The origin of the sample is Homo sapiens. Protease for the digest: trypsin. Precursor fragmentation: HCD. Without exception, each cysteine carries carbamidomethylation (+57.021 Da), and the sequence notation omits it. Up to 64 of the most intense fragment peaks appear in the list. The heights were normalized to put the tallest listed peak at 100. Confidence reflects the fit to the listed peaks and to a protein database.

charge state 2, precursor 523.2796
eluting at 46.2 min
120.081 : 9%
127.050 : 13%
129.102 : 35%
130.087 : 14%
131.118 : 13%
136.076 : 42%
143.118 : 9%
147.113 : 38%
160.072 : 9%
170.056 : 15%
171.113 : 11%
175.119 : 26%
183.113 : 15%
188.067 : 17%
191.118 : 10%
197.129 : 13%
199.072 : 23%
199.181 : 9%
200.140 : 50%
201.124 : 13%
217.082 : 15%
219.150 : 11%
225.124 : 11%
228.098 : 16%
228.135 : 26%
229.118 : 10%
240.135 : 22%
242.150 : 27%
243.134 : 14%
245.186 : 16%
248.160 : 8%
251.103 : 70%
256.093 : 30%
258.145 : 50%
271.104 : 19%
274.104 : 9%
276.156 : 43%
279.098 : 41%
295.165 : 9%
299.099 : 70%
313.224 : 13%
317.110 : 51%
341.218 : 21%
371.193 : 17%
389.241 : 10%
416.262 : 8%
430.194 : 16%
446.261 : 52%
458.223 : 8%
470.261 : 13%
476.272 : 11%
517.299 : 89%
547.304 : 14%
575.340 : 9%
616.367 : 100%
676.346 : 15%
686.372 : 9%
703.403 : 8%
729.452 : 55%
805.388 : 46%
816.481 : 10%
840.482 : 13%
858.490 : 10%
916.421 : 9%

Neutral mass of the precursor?
The expression (m/z − 1.00728) × 2 evaluates to 1044.545 Da.

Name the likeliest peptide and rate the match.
{"(+43.01)-GSEIVAGLEK": "99%"}

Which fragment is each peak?
y(1)-H2O	129.102
y(1)-NH3	130.087
internal VA-CO	143.118
y(1)	147.113
a(2)	160.072
b(2)-H2O	170.056
internal VA	171.113
b(2)	188.067
internal SE-H2O	199.072
internal SE	217.082
internal EI-H2O	225.124
internal VAG	228.135
internal AGL	242.150
internal EI	243.134
y(2)-H2O	258.145
y(2)	276.156
b(3)-H2O	299.099
b(3)	317.110
internal IVAG	341.218
internal AGLE	371.193
y(3)	389.241
b(4)	430.194
y(4)	446.261
y(5)	517.299
y(6)	616.367
y(7)	729.452
y(8)-H2O	840.482
y(8)	858.490